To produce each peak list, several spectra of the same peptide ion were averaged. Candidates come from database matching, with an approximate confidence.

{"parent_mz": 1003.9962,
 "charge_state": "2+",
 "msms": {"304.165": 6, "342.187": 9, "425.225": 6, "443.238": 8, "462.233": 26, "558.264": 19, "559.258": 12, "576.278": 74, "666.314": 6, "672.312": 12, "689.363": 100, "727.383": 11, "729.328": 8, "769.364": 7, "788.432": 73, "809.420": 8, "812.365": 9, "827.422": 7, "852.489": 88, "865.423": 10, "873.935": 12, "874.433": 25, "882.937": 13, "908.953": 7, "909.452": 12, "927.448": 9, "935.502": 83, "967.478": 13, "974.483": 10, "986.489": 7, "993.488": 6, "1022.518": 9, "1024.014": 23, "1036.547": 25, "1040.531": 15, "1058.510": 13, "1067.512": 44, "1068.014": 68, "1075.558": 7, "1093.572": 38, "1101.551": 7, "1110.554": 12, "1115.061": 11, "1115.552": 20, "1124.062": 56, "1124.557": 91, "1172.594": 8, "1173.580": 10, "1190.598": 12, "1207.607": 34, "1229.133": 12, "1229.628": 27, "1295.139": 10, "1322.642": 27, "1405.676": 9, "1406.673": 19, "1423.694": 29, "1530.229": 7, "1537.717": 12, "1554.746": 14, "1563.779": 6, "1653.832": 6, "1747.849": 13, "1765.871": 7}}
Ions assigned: y2 = 304.165 | y4 = 462.233 | y5 = 576.278 | y6 = 689.363 | y7 = 788.432 | y8 = 935.502 | y9 = 1036.547 | y10 = 1093.572 | y11 = 1207.607 | y12 = 1322.642 | y13 = 1423.694 | y14 = 1554.746 | y16 2+ = 882.937 | y5-H2O = 558.264 | y10-H2O = 1075.558 | y11-NH3 = 1190.598 | y13-H2O = 1405.676 | y13-NH3 = 1406.673 | y14-NH3 = 1537.717 | y14-NH3 2+ = 769.364 | y16-NH3 = 1747.849 | y16-H2O 2+ = 873.935 | y16-NH3 2+ = 874.433 | internal-PLM = 342.187 | internal-PLMT = 443.238 | internal-PLMTDN = 672.312 | y5-H2O 13C = 559.258
Proposed peptide: EIPLMTDNGTFVINGTER
Probability: 0.99
PTMs: none; Calculated monoisotopic mass: 2005.9779 Da

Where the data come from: The sample is from Escherichia coli. The spectra were recorded with HCD fragmentation.